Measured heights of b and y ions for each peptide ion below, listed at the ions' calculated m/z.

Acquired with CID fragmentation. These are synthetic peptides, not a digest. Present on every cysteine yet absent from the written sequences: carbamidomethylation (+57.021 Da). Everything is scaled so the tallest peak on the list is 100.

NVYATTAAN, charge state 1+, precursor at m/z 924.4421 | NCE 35
377.182 1 b3+
448.219 2 b4+
477.230 6 y5+
548.267 8 y6+
549.267 9 b5+
650.314 12 b6+
711.331 12 y7+
721.352 46 b7+
792.389 100 b8+

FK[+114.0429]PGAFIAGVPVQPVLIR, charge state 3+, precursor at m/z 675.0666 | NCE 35
288.203 2 y2+
363.237 1 y6++
390.214 13 b2+
401.287 1 y3+
438.242 3 b7++
461.298 48 y8++
473.761 3 b8++
487.266 2 b3+
500.355 2 y4+
502.272 40 b9++
510.832 3 y9++
539.343 2 y10++
551.806 48 b10++
574.861 3 y11++
597.408 13 y5+
600.332 3 b11++
615.325 2 b5+
631.403 2 y12++
649.866 3 b12++
704.937 1 y13++
713.896 17 b13++
725.467 7 y6+
762.393 4 b6+
817.493 2 y16++
824.535 3 y7+
868.498 3 b16++
875.477 4 b7+
921.588 100 y8+
925.040 7 b17++
946.515 3 b8+
1003.536 8 b9+
1077.678 3 y10+
1102.604 19 b10+

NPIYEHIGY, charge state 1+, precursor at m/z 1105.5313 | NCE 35
488.250 2 b4+
489.246 10 y4+
617.293 6 b5+
618.288 5 y5+
754.352 43 b6+
781.352 19 y6+
867.436 100 b7+
894.436 6 y7+
924.457 25 b8+
991.488 7 y8+